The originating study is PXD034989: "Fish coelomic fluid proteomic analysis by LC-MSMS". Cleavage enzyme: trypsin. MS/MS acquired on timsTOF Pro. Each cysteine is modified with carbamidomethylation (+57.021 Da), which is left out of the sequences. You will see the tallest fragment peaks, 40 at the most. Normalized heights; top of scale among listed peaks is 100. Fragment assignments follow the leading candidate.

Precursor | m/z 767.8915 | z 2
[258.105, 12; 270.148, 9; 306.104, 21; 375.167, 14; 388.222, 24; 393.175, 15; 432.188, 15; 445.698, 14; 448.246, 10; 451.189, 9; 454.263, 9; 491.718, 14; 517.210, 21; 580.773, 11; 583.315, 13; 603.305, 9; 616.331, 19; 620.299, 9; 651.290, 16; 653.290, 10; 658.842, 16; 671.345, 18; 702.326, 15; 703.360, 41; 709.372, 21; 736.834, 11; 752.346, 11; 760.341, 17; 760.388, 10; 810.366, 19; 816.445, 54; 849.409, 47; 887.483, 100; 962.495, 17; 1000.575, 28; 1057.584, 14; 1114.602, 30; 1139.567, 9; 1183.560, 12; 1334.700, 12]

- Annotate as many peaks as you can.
  388.222 -> y4, 616.331 -> y6, 703.360 -> y7, 816.445 -> y8, 887.483 -> y9, 1000.575 -> y10, 1057.584 -> y11, 1114.602 -> y12, 1334.700 -> y14, 258.105 -> b3, 658.842 -> y14-H2O^2+, 517.210 -> b6-H2O

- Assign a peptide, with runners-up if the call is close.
  EAGYGGLALSVEGPSK
Confidence: 0.99

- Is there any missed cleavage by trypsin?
  None present.

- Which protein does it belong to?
  Filamin B, like (A0A8C7NL54, Oncorhynchus mykiss), residues 2048 to 2063; number of other genes with the same peptide: 12.

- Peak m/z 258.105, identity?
  The peak at m/z 258.105 belongs to b3, i.e. the first 3 residues (EAG), charge 1+.